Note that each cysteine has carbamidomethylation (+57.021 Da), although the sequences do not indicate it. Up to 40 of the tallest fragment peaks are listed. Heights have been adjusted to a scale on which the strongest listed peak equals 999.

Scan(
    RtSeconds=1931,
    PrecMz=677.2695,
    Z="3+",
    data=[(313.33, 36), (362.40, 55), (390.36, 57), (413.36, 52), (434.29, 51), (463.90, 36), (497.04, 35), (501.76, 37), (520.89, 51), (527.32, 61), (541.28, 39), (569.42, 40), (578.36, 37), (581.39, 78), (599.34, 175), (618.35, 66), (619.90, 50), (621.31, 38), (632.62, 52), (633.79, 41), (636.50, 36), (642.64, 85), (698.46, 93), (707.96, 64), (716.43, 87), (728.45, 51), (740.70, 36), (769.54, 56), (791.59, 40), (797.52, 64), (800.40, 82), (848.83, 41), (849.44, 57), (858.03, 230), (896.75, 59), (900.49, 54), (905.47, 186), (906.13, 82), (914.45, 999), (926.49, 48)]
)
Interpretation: SHCIAEVENDEM[+15.9949]PADLPS - 0.99
Formula: C82H128N22O34S2 | Precursor error: -26.5 ppm | Intensity explained: 64% | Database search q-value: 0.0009 | From protein: Albumin (ALB, P02768) | Neutral mass: 2028.787 Da | Peptide ends: one end was not made by the enzyme
Fragment matches: y(4)-H2O 413.36, b(9)++ 520.89, b(5) 569.42, b(10)++ 578.36, y(6)-H2O 581.39, y(6) 599.34, b(6) 698.46, b(12)++ 716.43, y(7)-H2O 728.45, b(7) 797.52, b(14)++ 800.40, b(15)++ 858.03, b(16)-H2O++ 905.47, b(16)++ 914.45, b(8) 926.49

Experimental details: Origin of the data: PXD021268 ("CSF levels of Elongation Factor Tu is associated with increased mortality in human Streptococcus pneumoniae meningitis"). Sample organism: Homo sapiens. Experimental condition: material: cerebrospinal fluid; clinical group: pneumococcal meningitis; time: hospital admission, before antibiotics. Digestion enzyme: trypsin. Fragmentation by CID; spectra measured on LTQ Orbitrap. Low-resolution MS/MS; allow 0.5 m/z on fragment masses.